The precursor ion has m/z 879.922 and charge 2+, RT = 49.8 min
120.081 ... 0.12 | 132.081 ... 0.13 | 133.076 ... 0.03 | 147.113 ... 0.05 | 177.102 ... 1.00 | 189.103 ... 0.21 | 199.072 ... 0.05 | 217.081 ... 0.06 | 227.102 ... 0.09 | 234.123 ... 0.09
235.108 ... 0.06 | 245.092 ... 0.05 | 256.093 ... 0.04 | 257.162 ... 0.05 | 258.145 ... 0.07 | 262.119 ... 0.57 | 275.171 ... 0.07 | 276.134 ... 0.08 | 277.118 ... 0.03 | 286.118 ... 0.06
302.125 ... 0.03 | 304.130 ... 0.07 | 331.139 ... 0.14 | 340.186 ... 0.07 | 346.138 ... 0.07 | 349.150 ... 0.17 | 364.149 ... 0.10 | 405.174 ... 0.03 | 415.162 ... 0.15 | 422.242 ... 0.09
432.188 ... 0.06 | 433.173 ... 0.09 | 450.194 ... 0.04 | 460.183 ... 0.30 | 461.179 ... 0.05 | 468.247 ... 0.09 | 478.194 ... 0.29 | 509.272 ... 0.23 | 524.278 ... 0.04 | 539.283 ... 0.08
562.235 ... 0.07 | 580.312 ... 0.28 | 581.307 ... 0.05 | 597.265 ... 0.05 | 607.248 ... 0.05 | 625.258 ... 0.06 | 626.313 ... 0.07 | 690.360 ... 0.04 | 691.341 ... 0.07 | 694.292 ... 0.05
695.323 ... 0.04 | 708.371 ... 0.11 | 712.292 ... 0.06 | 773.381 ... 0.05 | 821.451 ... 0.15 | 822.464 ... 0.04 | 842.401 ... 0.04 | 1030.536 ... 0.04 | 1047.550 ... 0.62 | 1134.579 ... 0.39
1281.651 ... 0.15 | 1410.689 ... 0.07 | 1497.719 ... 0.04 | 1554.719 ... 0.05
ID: [Carbamidomethyl]-FGSEFSPELQASFQK (65%)
Fragment annotation:
177.10,a1+
1047.55,y9+
262.12,b2+
1134.58,y10+
460.18,b4-H2O+
478.19,b4+
580.31,y5+
509.27,y4+
349.15,b3+
821.45,y7+
1281.65,y11+
331.14,b3-H2O+
120.08,Imm-F
708.37,y6+
364.15,int SEF
468.25,int PELQ
227.10,int PE
422.24,y3+
234.12,a2+
276.13,int FQ
539.28,int PELQA
340.19,int PEL
258.15,y2-NH3+
1410.69,y12+
691.34,y6-NH3+
275.17,y2+
346.14,int SEF-H2O
626.31,int PELQAS
712.29,b6+
625.26,b5+
217.08,int SE
235.11,int FS
257.16,y2-H2O+
199.07,int SE-H2O
147.11,y1+
694.29,b6-H2O+
597.27,a5+
607.25,b5-H2O+
1030.54,y9-NH3+
524.28,y9++
1497.72,y13+
690.36,y6-H2O+
277.12,int EF

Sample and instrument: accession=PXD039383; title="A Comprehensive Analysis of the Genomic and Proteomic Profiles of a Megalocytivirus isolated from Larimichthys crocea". This one is from Megalocytivirus sp. Sample conditions: strain: FD201807; material: supernatant of virus-infected cells; genome: OQ475017. Proteins were digested with trypsin. Instrument: Q Exactive HF (fragmentation by HCD).